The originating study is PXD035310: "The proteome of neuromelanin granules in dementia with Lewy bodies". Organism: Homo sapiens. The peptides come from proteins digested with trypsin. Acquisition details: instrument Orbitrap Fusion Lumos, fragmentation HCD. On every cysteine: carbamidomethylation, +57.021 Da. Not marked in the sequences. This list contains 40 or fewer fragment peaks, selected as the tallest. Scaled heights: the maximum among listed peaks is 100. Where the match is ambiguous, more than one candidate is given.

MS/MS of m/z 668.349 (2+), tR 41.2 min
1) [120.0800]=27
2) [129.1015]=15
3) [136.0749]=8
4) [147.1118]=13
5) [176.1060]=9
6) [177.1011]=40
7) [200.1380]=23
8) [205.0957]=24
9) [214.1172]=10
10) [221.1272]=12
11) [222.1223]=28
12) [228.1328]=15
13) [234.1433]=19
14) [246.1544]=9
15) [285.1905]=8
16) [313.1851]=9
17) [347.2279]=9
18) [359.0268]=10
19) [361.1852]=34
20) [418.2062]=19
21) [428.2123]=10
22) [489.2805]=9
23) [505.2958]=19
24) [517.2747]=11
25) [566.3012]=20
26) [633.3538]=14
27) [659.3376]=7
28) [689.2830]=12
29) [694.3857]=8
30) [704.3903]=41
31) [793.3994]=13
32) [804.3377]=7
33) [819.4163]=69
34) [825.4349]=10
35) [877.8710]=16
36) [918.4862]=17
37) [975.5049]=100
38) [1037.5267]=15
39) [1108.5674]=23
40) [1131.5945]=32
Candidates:
#1 GFK(+27.99)GVDAQGTLSK, probability 90%
Modified residues: formylation on K3; Chemical formula: C58H94N16O20; Theoretical neutral mass: 1334.6830 Da; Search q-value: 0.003; From protein: Myelin basic protein (MBP, P02686); Location: 274-286; Protein's organism: Homo sapiens; Precursor neutral mass: 1334.683 Da; Order not fixed by the main ion series: G1-F2, G9-T10
Assigned peaks: 147.1118 (y(1)), 234.1433 (y(2)), 347.2279 (y(3)), 505.2958 (y(5)), 633.3538 (y(6)), 704.3903 (y(7)), 819.4163 (y(8)), 918.4862 (y(9)), 975.5049 (y(10)), 1131.5945 (y(11)), 566.3012 (y(11) 2+), 205.0957 (b(2)), 361.1852 (b(3)), 418.2062 (b(4)), 517.2747 (b(5)), 129.1015 (y(1)-H2O), 177.1011 (a(2)), 489.2805 (a(5)), 659.3376 (parent-H2O 2+), 214.1172 (internal-K(+27.99)G), 313.1851 (internal-K(+27.99)GV), 428.2123 (internal-K(+27.99)GVD), 120.0800 (immonium F)